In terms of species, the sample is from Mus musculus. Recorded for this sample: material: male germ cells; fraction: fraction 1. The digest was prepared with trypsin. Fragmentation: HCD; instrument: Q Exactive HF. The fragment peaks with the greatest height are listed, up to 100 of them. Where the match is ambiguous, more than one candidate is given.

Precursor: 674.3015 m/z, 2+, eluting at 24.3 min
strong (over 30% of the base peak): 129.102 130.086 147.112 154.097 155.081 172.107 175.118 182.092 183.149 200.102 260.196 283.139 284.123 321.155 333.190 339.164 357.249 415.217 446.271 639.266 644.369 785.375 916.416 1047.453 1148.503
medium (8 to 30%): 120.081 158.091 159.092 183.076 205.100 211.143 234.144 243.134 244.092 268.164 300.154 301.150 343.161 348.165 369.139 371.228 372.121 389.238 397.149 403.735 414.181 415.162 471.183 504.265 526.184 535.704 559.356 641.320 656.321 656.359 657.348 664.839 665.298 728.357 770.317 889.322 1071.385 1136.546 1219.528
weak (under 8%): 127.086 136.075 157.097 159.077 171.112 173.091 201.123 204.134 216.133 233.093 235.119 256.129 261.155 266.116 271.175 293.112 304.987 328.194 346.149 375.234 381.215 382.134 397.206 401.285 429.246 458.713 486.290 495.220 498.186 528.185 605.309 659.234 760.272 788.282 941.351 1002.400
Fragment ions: y1-H2O (129.102); y1-NH3 (130.086); y1 (147.112); internal-AT-H2O (155.081); a2 (172.107); internal-AT (173.091); b2-H2O (182.092); b2-NH3 (183.076); b2 (200.102); internal-TM-CO (205.100); internal-TM (233.093); internal-EL (243.134); y2 (260.196); b3-H2O (283.139); b3-NH3 (284.123); b3 (301.150); y3-H2O (371.228); internal-HDE (382.134); y3 (389.238); b4-H2O (414.181); b4-NH3 (415.162); y8^2 (458.713); b9-H2O^2 (471.183); internal-HDEL (495.220); y4 (504.265); b10-H2O^2 (535.704); y5 (641.320); p-H2O^2 (665.298); y6 (728.357); y7 (785.375); y8 (916.416); b9-H2O (941.351); y9 (1047.453); b10-NH3 (1071.385); y10 (1148.503); y11 (1219.528)
Sequence: QATMMGSHDELK
Confidence in the match: very strong
Modified residues: none
Mass error: -5.5 ppm
Cleavages seen: 11 of 11
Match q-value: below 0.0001
From protein: DNA-directed RNA polymerase I subunit RPA1 (Polr1a, O35134)
Measured neutral mass: 1346.588 Da
Residues whose order the peaks leave open: none